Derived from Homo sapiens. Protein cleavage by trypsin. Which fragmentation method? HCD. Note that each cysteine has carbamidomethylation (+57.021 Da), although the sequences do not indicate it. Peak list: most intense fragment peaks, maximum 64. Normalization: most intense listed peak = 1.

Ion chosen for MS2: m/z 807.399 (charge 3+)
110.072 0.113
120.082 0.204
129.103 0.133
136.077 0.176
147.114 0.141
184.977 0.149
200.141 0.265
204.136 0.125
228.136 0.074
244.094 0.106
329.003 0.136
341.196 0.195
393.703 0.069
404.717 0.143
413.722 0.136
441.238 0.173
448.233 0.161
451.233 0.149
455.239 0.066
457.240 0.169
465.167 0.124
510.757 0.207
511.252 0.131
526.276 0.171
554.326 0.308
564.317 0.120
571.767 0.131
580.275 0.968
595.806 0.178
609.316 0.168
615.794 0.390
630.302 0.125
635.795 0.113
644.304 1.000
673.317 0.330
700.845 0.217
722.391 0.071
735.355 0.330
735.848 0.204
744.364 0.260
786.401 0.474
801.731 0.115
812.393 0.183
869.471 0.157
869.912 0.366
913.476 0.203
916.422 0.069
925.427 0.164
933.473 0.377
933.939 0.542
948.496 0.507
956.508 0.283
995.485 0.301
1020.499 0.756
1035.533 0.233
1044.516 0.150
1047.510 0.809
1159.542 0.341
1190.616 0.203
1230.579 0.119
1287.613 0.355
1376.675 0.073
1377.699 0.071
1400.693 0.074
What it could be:
1. RHFIGNTSMDAGLSFIM(ox)ANHGK (confident, 99%)
Modified residues: oxidation on M17
Formula: C104H162N32O31S2
Backbone bonds with an ion: 17 of 21
Residues the ladder does not order: R1-F3, G5-T7
Identified fragments:
- b12 2+, 644.304
- b10 2+, 580.275
- y9, 1020.499
- y18 2+, 933.939
- y7, 786.401
- b11 2+, 615.794
- y8, 933.473
- b12, 1287.613
- b10, 1159.542
- b14-H2O 2+, 735.355
- y6, 673.317
- b4, 554.326
- y9-CH4SO, 956.508
- b14 2+, 744.364
- b13 2+, 700.845
- y9 2+, 510.757
- b14-NH3 2+, 735.848
- imm(F), 120.082
- b8, 913.476
- y11, 1190.616
- y3, 341.196
- y11 2+, 595.806
- b3, 441.238
- y5, 526.276
- b8 2+, 457.240
- y6-CH4SO, 609.316
- y18-NH3 2+, 925.427
- b8-H2O 2+, 448.233
- y8-CH4SO, 869.471
- b9, 1044.516
- b7-H2O 2+, 404.717
- y1, 147.114
- b7 2+, 413.722
- y1-H2O, 129.103
- b10-NH3 2+, 571.767
- y2, 204.136
- b11, 1230.579
- p-NH3 3+, 801.731
- b12-NH3 2+, 635.795
- imm(H), 110.072
- internal DAG, 244.094
- b13, 1400.693
- y13, 1376.675
- y7 2+, 393.703
- y4, 455.239